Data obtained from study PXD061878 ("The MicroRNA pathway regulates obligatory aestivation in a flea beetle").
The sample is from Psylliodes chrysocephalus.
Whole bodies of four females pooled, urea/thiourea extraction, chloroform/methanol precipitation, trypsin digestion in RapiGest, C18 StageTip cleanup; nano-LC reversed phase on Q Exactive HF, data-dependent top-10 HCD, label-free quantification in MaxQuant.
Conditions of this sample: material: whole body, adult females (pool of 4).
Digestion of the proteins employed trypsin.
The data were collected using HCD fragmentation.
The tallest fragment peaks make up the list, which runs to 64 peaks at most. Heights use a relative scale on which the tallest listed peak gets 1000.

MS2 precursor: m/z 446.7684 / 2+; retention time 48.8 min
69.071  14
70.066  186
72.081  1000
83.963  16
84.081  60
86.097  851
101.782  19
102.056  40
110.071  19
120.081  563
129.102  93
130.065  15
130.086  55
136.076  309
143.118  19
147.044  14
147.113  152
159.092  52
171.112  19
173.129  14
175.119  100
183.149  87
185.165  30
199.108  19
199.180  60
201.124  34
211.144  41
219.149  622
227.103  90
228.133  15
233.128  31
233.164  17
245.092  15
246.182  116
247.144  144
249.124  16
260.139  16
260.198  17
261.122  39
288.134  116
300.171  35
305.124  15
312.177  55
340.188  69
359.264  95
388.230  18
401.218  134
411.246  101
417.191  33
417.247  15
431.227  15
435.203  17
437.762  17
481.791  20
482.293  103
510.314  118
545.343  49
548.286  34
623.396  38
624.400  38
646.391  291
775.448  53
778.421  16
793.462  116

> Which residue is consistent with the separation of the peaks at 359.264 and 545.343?
The match is tryptophan (W): gap 186.079, residue mass 186.079.

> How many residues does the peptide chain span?
Residue count: 7.

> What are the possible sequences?
VFTWLVK
Match confidence: 0.99

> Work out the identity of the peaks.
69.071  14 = ?
70.066  186 = ?
72.081  1000 = immonium V
83.963  16 = ?
84.081  60 = immonium K-NH3
86.097  851 = immonium L/I
101.782  19 = ?
102.056  40 = ?
110.071  19 = ?
120.081  563 = immonium F
129.102  93 = y1-H2O
130.065  15 = ?
130.086  55 = y1-NH3
136.076  309 = ?
143.118  19 = ?
147.044  14 = ?
147.113  152 = y1
159.092  52 = immonium W
171.112  19 = ?
173.129  14 = ?
175.119  100 = ?
183.149  87 = ?
185.165  30 = ?
199.108  19 = ?
199.180  60 = ?
201.124  34 = ?
211.144  41 = ?
219.149  622 = a2
227.103  90 = ?
228.133  15 = ?
233.128  31 = ?
233.164  17 = ?
245.092  15 = ?
246.182  116 = y2
247.144  144 = b2
249.124  16 = internal FT
260.139  16 = internal TW-CO
260.198  17 = ?
261.122  39 = ?
288.134  116 = internal TW
300.171  35 = internal WL
305.124  15 = ?
312.177  55 = ?
340.188  69 = ?
359.264  95 = y3
388.230  18 = y6-H2O(2+)
401.218  134 = internal TWL
411.246  101 = ?
417.191  33 = internal FTW-H2O
417.247  15 = ?
431.227  15 = ?
435.203  17 = internal FTW
437.762  17 = parent-H2O(2+)
481.791  20 = ?
482.293  103 = ?
510.314  118 = ?
545.343  49 = y4
548.286  34 = internal FTWL
623.396  38 = ?
624.400  38 = ?
646.391  291 = y5
775.448  53 = y6-H2O
778.421  16 = ?
793.462  116 = y6

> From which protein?
Myosin-IB (PSYICH_LOCUS792, A0A9P0CFX6), residues 353 to 359.

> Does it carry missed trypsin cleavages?
Zero missed sites.

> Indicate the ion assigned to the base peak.
The m/z 72.081 peak is immonium V, meaning the immonium ion of valine.